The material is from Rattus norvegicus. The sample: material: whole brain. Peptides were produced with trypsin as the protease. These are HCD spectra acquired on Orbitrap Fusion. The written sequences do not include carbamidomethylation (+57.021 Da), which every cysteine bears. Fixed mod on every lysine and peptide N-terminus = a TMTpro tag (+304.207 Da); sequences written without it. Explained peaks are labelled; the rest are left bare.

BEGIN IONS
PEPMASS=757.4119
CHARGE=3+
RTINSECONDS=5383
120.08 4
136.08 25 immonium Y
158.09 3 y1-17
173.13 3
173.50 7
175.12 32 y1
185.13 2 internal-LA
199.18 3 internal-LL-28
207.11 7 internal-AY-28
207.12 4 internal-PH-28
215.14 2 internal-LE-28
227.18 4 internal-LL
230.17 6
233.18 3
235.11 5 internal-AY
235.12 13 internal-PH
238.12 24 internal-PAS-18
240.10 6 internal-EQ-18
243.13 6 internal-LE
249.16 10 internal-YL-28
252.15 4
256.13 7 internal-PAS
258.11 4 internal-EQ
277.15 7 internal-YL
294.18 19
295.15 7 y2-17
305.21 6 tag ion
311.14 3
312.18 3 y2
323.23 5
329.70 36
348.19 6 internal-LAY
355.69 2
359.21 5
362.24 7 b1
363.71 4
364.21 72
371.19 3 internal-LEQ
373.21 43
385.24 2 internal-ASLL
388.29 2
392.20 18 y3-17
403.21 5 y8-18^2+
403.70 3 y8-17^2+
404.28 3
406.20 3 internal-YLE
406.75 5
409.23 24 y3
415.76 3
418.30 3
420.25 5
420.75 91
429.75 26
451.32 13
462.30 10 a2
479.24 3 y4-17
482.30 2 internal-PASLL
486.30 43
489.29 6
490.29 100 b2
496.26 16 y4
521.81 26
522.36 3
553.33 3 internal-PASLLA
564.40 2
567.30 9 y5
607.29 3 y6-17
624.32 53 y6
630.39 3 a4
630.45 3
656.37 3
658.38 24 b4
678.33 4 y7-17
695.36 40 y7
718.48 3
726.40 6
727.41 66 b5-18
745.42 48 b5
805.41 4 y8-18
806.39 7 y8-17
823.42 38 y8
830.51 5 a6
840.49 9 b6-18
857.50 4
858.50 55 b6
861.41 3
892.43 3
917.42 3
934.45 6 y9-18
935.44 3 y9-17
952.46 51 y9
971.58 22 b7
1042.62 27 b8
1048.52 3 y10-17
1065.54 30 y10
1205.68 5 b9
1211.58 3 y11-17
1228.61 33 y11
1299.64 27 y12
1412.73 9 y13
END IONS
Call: GQPASLLAYLEQAGASPHR (99%)
Modifications: only the fixed ones
Formula: C94[13C]7H161N27[15N]2O30
Share of listed intensity explained: 67%
Bonds covered: 17 of 18
Source protein: Vacuolar protein sorting-associated protein 18 homolog (Vps18, F7F0E9)